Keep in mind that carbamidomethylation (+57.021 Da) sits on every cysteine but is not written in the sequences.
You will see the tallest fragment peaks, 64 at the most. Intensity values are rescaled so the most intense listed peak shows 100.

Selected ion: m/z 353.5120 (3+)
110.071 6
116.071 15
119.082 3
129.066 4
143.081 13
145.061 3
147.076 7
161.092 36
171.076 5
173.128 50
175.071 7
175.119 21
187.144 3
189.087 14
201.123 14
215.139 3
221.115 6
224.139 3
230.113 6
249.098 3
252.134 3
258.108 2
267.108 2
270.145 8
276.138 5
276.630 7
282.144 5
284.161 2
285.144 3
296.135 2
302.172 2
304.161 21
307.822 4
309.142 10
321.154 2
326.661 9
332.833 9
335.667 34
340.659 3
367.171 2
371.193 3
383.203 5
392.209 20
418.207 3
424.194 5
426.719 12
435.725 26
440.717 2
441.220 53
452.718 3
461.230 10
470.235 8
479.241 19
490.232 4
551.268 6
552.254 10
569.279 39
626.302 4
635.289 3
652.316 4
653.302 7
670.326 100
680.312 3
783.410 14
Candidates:
#1 TSSLTQHER - 0.99
Mass error: -1.0 ppm; Intensity explained: 83%; Organism: Homo sapiens; Stretches of unproven order: none
Interpreted peaks:
mz,ion
175.119,y1 +R
304.161,y2 +E
441.220,y3 +H
221.115,y3(2+)
569.279,y4 +Q
285.144,y4(2+)
670.326,y5 +T
335.667,y5(2+)
783.410,y6 +L
392.209,y6(2+)
435.725,y7(2+) +S
479.241,y8(2+) +S
189.087,b2 +TS
424.194,y3-NH3
551.268,y4-H2O
552.254,y4-NH3
276.138,y4-H2O(2+)
276.630,y4-NH3(2+)
652.316,y5-H2O
653.302,y5-NH3
326.661,y5-H2O(2+)
383.203,y6-H2O(2+)
426.719,y7-H2O(2+)
470.235,y8-H2O(2+)
171.076,b2-H2O
258.108,b3-H2O
371.193,b4-H2O
161.092,a2
147.076,int. SS-CO
173.128,int. SL-CO
175.071,int. SS
187.144,int. LT-CO
201.123,int. SL
215.139,int. LT
230.113,int. TQ
249.098,int. HE-H2O
267.108,int. HE
284.161,int. SLT-H2O
302.172,int. SLT
367.171,int. TQH
110.071,imm H

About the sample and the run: Species of origin: Homo sapiens. Proteins were proteolysed with trypsin. The experiment used HCD for fragmentation.